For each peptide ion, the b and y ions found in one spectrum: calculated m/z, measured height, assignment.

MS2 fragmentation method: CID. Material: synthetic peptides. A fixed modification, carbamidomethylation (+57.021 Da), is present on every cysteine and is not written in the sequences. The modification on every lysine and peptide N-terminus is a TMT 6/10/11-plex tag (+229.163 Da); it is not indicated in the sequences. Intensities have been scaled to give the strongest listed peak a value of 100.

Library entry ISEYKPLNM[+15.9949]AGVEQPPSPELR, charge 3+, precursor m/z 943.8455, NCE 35
514.298	11	y_4
540.329	44	b_5²⁺
559.329	22	b_3
645.397	22	b_7²⁺
698.383	11	y_6
702.419	44	b_8²⁺
775.936	22	b_9²⁺
795.436	100	y_7
811.455	22	b_10²⁺
839.966	22	b_11²⁺
875.943	11	y_16²⁺
889.500	33	b_12²⁺
954.021	22	b_13²⁺
1018.050	56	b_14²⁺
1052.537	22	y_9
1079.650	22	b_5
1136.104	11	y_18²⁺
1208.627	22	y_11
1244.141	22	y_20²⁺
1271.667	11	b_19²⁺
1279.664	22	y_12

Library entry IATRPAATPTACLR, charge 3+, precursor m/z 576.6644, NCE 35
175.119	8	y_1
288.203	10	y_2
336.224	55	b_4²⁺
343.254	12	b_1
359.189	10	y_6²⁺
409.713	2	y_7²⁺
414.291	16	b_2
420.269	6	b_6²⁺
448.234	6	y_3
455.787	6	b_7²⁺
480.750	4	y_9²⁺
506.311	20	b_8²⁺
515.339	29	b_3
519.271	8	y_4
529.277	4	y_10²⁺
554.837	12	b_9²⁺
605.361	24	b_10²⁺
620.318	12	y_5
640.880	53	b_11²⁺
657.851	8	y_12²⁺
671.440	10	b_4
693.370	41	y_13²⁺
717.371	78	y_6
720.895	100	b_12²⁺
768.493	6	b_5
777.437	43	b_13²⁺
818.419	18	y_7
889.456	12	y_8
960.493	2	y_9
1011.615	4	b_8
1057.546	47	y_10

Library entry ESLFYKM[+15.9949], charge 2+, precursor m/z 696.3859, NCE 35
359.213	20	b_1
559.329	40	b_3
613.863	100	b_6²⁺
686.374	20	y_3

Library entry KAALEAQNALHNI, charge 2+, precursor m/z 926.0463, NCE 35
383.204	9	y_3
496.288	2	y_4
521.837	1	b_6²⁺
567.325	2	y_5
585.866	6	b_7²⁺
587.428	6	b_1
642.887	14	b_8²⁺
658.465	3	b_2
678.406	45	b_9²⁺
681.368	3	y_6
729.502	3	b_3
734.948	45	b_10²⁺
803.477	35	b_11²⁺
809.426	2	y_7
842.586	6	b_4
860.499	100	b_12²⁺
880.464	6	y_8
971.629	10	b_5
1009.506	2	y_9
1042.666	6	b_6
1122.590	2	y_10
1170.725	7	b_7
1193.627	2	y_11
1264.664	3	y_12
1284.768	6	b_8
1355.805	15	b_9
1468.889	31	b_10

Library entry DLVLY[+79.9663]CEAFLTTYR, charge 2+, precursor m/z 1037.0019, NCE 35
338.182	6	y_2
345.197	67	b_1
436.237	3	y_7²⁺
439.230	16	y_3
458.281	71	b_2
540.278	29	y_4
557.350	96	b_3
580.774	4	y_9²⁺
653.362	39	y_5
670.434	48	b_4
702.289	7	y_10²⁺
758.831	13	y_11²⁺
800.430	54	y_6
808.365	14	y_12²⁺
864.907	17	y_13²⁺
871.467	58	y_7
913.463	47	b_5
1000.510	100	y_8
1073.494	21	b_6
1160.541	35	y_9
1202.537	38	b_7
1273.574	27	b_8
1403.570	29	y_10
1420.642	33	b_9
1516.654	65	y_11
1533.726	27	b_10
1615.723	38	y_12
1634.774	5	b_11
1728.807	31	y_13
1898.885	11	b_13

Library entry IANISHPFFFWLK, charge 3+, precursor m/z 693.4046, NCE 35
245.184	10	y_2²⁺
343.254	3	b_1
376.276	50	y_1
414.291	3	b_2
433.258	27	b_6²⁺
481.785	10	b_7²⁺
489.360	74	y_2
528.334	13	b_3
555.319	69	b_8²⁺
558.826	2	y_6²⁺
607.352	60	y_7²⁺
628.853	100	b_9²⁺
641.418	21	b_4
675.439	72	y_3
702.387	57	b_10²⁺
719.398	1	y_9²⁺
728.450	59	b_5
795.427	38	b_11²⁺
822.508	76	y_4
832.961	1	y_11²⁺
851.969	41	b_12²⁺
865.509	93	b_6
868.480	7	y_12²⁺
962.562	12	b_7
969.576	50	y_5
1116.644	10	y_6
1213.697	38	y_7